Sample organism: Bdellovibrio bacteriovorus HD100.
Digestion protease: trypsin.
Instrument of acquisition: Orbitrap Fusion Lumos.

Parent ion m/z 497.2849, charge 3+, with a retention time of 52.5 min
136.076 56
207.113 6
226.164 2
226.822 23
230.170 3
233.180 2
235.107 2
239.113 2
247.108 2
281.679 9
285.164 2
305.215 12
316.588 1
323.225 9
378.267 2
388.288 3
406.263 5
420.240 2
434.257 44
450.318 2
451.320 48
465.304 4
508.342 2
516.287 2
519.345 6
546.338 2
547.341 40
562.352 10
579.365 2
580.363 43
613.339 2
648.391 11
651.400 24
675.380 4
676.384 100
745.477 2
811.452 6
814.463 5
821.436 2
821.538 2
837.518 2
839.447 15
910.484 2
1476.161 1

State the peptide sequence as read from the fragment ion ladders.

Charge 3+ and m/z 497.2849 put the neutral mass of the precursor at 1488.833 Da.

Start at 19.018 (water plus a proton) and follow the y series from the C-terminus:
y1 451.320: +432.302 = K(+304.21)
y2 580.363: +129.043 = E
y3 651.400: +71.037 = A
y4 814.463: +163.063 = Y
Beyond the last y ion, up to the whole peptide (MH+): 675.38 = a stretch of undetermined residues

b-ion ladder, read starting at the N-terminus, from a single proton (1.007):
b1 434.257: +433.250 = E with the terminal +304.21
b2 547.341: +113.084 = L/I
b3 676.384: +129.043 = E
b4 839.447: +163.063 = Y
b5 910.484: +71.037 = A
Step from the final b ion to the whole peptide (MH+ - H2O): 561.35 = a gap consistent with E + K(+304.21)

The peptide comes out as (tmtpro)-EIEYAEK(tmtpro), calculated mass 1488.832 Da. Caveat: nothing in these steps tells L from I.

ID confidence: confident
Labelled peaks: {"136.076": "Imm-Y", "207.113": "int YA-CO", "226.164": "y1²⁺", "235.107": "int YA", "281.679": "y2-H2O²⁺", "305.215": "intact tag", "406.263": "a1", "434.257": "b1", "451.320": "y1", "519.345": "a2", "547.341": "b2", "562.352": "y2-H2O", "580.363": "y2", "648.391": "a3", "651.400": "y3", "676.384": "b3", "811.452": "a4", "814.463": "y4", "821.436": "b4-H2O", "839.447": "b4", "910.484": "b5"}